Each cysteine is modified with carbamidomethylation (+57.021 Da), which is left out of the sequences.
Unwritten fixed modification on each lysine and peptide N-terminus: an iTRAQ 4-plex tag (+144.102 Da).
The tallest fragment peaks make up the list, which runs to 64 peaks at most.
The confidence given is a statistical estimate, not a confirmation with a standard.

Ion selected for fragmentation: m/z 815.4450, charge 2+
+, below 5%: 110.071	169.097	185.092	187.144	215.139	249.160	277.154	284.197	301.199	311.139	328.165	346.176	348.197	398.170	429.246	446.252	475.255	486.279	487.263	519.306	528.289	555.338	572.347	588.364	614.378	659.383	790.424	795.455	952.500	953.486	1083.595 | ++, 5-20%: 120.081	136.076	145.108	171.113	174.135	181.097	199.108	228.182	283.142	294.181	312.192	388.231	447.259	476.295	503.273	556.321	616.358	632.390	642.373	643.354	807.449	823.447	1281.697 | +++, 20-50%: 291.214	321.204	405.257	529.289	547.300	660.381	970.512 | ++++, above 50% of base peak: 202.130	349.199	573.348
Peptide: GFPTIYFSPANK - 99%
Modifications: only the fixed ones
Calculated mass: 1628.8806 Da
Share of listed intensity explained: 91%
Backbone bonds with an ion: 11 of 11
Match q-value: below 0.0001
Protein match: Protein disulfide-isomerase A3 (Pdia3, P27773)
Taxon: Mus musculus
Order not fixed by the main ion series: none
Interpreted peaks: imm. F 120.081; imm. Y 136.076; intact tag 145.108; PA internal 169.097; PT-28 internal 171.113; a1 174.135; PT-18 internal 181.097; SP internal 185.092; TI-28 internal 187.144; PT internal 199.108; b1 202.130; TI internal 215.139; IY-28 internal 249.160; IY internal 277.154; PAN internal 283.142; y1 291.214; PTI-18 internal 294.181; YF internal 311.139; PTI internal 312.192; a2 321.204; FPT-18 internal 328.165; FPT internal 346.176; b2 349.199; y2-17 388.231; YFS internal 398.170; y2 405.257; b3 446.252; PTIY internal 475.255; y3 476.295; a4 519.306; b4-18 529.289; b4 547.300; y4-18 555.338; y4-17 556.321; y4 573.348; a5 632.390; b5-18 642.373; y5-17 643.354; b5 660.381; y6-17 790.424; a6 795.455; y6 807.449; b6 823.447; b7-18 952.500; y7-17 953.486; b7 970.512; y8 1083.595; y10 1281.697

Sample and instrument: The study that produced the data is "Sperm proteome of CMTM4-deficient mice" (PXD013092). Source organism: Mus musculus. Enzymatic digestion was performed using trypsin. MS instrument: Q Exactive.